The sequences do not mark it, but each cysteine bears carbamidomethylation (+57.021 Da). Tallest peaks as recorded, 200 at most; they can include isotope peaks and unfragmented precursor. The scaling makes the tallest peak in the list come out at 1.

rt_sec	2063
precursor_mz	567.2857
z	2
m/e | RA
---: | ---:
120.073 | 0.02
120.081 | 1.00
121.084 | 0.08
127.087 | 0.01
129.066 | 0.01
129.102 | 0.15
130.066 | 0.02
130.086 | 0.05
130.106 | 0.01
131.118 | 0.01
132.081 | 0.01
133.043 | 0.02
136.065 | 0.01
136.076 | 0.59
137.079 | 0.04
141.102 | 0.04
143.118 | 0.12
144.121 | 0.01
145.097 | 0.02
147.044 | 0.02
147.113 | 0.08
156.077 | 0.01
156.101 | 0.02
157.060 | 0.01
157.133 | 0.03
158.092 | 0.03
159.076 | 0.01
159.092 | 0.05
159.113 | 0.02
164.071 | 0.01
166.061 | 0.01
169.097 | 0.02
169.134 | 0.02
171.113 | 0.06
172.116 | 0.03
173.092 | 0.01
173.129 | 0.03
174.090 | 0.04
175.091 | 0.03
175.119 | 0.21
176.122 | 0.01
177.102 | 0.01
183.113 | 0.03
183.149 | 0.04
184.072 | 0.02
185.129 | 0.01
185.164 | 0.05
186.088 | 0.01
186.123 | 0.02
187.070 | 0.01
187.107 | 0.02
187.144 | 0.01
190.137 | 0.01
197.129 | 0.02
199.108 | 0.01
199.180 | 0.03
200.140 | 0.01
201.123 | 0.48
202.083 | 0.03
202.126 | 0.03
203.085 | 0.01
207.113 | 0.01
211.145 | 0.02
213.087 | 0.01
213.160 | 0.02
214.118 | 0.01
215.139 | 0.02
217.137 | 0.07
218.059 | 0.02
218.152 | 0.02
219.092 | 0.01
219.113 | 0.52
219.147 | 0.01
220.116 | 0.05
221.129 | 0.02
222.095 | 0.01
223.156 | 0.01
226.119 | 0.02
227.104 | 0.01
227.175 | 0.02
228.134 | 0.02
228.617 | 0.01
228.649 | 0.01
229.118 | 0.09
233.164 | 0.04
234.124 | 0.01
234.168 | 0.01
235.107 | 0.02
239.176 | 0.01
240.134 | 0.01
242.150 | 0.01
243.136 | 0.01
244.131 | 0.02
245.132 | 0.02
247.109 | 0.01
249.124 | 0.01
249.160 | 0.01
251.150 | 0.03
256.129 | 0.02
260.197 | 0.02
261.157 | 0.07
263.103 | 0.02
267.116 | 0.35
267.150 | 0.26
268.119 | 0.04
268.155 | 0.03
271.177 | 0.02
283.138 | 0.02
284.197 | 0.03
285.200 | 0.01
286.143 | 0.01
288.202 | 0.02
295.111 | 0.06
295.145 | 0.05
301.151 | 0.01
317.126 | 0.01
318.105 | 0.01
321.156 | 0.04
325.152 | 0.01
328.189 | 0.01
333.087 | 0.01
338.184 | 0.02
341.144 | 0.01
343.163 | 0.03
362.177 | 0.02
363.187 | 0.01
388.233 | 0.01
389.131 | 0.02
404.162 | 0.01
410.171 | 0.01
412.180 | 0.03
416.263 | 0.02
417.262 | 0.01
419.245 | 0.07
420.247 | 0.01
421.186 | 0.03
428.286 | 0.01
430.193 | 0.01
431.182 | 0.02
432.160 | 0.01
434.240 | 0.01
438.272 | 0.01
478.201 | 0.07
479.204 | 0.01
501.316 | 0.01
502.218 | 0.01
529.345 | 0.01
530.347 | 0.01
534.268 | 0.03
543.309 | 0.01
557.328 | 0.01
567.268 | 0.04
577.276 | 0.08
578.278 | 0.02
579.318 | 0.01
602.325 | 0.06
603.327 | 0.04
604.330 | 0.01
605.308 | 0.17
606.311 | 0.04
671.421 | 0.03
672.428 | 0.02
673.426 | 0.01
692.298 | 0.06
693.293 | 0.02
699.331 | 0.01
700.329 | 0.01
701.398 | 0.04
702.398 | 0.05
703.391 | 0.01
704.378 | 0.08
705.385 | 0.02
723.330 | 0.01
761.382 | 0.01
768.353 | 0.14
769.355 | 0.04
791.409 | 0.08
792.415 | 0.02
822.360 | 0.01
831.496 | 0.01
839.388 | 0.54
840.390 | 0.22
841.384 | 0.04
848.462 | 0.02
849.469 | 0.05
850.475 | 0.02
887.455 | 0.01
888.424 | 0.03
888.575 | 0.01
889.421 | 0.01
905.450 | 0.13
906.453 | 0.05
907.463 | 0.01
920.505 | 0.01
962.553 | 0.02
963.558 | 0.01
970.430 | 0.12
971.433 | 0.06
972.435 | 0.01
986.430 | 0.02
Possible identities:
#1 DINSVADMLR, almost certain
Chemical formula: C46H80N14O17S; Theoretical neutral mass: 1132.5547 Da; Precursor mass error: +1.9 ppm; Cleavages seen: 8 of 9; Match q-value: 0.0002; Precursor neutral mass: 1132.557 Da; Order not fixed by the main ion series: D1-I2
Assigned peaks: 175.119 = y1 +R | 288.202 = y2 +L | 419.245 = y3 +M | 534.268 = y4 +D | 605.308 = y5 +A | 704.378 = y6 +V | 791.409 = y7 +S | 905.450 = y8 +N | 229.118 = b2 +DI | 343.163 = b3 +N | 430.193 = b4 +S | 158.092 = y1-NH3 | 271.177 = y2-NH3 | 888.424 = y8-NH3 | 325.152 = b3-H2O | 412.180 = b4-H2O | 201.123 = a2 | 176.122 = y1 M+1 | 202.126 = a2 M+1 | 420.247 = y3 M+1 | 606.311 = y5 M+1 | 705.385 = y6 M+1 | 792.415 = y7 M+1 | 889.421 = y8-NH3 M+1 | 906.453 = y8 M+1 | 907.463 = y8 M+2

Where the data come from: Proteins were subjected to digestion with trypsin. Fragmentation by HCD; spectra measured on Q Exactive HF.